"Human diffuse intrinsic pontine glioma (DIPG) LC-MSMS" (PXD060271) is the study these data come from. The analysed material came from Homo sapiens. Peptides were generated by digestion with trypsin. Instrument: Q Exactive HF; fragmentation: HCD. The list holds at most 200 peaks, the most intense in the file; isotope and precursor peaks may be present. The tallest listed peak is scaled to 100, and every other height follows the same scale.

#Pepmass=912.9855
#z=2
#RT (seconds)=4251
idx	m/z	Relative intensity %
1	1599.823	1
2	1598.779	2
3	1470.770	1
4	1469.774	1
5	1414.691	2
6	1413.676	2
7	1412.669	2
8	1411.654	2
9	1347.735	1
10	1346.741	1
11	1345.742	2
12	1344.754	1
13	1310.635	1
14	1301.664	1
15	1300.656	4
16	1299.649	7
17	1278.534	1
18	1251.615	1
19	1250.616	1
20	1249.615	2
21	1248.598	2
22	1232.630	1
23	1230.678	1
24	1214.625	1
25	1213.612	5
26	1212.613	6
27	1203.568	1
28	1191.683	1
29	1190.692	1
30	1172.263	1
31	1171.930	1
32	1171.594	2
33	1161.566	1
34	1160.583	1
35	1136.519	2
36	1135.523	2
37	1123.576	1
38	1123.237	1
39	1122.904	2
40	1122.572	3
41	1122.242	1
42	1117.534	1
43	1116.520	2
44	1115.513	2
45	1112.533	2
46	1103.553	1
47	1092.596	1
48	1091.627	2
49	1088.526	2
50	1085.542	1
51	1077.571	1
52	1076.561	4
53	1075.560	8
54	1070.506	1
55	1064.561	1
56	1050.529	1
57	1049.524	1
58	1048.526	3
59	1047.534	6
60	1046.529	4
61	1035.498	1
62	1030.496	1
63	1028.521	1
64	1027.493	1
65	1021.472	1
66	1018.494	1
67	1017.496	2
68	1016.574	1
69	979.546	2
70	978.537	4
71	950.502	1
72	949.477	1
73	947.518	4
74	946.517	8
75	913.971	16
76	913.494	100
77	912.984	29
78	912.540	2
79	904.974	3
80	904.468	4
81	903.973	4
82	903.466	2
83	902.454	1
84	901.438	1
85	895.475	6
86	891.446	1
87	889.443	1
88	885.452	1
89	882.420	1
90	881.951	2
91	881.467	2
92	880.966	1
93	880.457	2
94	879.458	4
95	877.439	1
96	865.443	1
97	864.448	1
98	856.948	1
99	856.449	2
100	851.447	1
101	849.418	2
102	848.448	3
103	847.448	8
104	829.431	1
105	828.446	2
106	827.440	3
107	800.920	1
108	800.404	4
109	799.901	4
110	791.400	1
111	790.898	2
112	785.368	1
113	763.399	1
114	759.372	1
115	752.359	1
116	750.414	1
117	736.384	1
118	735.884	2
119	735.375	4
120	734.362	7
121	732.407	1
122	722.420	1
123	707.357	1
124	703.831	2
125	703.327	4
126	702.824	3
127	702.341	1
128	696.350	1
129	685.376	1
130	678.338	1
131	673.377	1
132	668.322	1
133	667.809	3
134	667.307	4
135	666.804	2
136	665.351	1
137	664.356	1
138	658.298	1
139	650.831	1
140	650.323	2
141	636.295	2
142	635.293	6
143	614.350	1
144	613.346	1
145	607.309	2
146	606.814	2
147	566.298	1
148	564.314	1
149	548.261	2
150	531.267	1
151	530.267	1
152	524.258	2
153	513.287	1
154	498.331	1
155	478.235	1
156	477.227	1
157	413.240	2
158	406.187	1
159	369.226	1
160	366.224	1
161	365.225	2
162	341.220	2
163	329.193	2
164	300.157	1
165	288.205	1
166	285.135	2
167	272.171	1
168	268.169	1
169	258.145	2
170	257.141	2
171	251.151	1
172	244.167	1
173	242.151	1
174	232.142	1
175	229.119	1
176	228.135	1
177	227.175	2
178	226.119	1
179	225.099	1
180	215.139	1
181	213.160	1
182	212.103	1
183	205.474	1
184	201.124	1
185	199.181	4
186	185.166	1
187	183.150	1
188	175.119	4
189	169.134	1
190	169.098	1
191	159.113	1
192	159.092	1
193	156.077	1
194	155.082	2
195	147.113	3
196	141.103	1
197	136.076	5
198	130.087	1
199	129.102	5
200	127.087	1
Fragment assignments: 912.984 = precursor^2+, 1075.560 = y10, 946.517 = y9, 847.448 = y8, 1299.649 = y12, 734.362 = y7, 635.293 = y6, 1212.613 = y11, 1213.612 = y11 iso1, 904.468 = precursor-H2O^2+ iso1, 735.375 = y14^2+, 1300.656 = y12 iso1, 978.537 = b9, 947.518 = y9 iso1, 879.458 = b8, 903.973 = precursor-H2O^2+, 175.119 = y1, 799.901 = y15^2+, 199.181 = a2, 800.404 = y15^2+ iso1, 1076.561 = y10 iso1, 848.448 = y8 iso1, 904.974 = precursor-H2O^2+ iso2, 227.175 = b2, 413.240 = b4, 258.145 = int. GLS, 606.814 = y11^2+, 790.898 = y15-H2O^2+, 880.457 = b8 iso1, 650.323 = y12^2+, 881.467 = b8 iso2, 979.546 = b9 iso1, 548.261 = y5, 1091.627 = b10, 636.295 = y6 iso1, 856.449 = y16^2+, 1598.779 = y15, 1190.692 = b11, 791.400 = y15-H2O^2+ iso1, 1077.571 = y10 iso2, 201.124 = int. LS, 225.099 = int. SH, 1469.774 = y14, 477.227 = y4, 300.157 = int. IEG, 613.346 = b6, 722.420 = a7, 229.119 = int. EV, 1214.625 = y11 iso2, 185.166 = int. VI-CO, 1301.664 = y12 iso2, 750.414 = b7, 213.160 = int. VI, 1470.770 = y14 iso1, 732.407 = b7-H2O, 406.187 = y3, 856.948 = y16^2+ iso1, 829.431 = y8-H2O, 478.235 = y4 iso1, 614.350 = b6 iso1, 232.142 = y2
Suggested sequence: LIEGLSHEVIVSAAC[+71.0371]GR, probability 99%
Modified residues: propionamide on C15; Formula: C78H133N23O25S; From protein: Protein RCC2 (RCC2, Q9P258); Residues: 195-211; Protein's organism: Homo sapiens; Precursor neutral mass: 1823.956 Da; Order taken from the database: none